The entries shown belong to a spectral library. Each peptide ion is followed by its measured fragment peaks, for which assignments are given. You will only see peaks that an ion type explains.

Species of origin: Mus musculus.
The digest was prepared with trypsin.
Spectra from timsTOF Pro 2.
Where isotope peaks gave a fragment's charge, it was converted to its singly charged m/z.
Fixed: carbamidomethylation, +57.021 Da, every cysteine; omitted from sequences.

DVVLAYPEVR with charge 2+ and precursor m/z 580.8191
274.182(35) [y2]
314.168(293) [b3]
427.254(208) [b4]
500.280(423) [y4]
661.354(35) [b6]
663.343(629) [y5]
734.380(999) [y6]
847.465(785) [y7]
946.533(316) [y8]
Probability correct: 0.99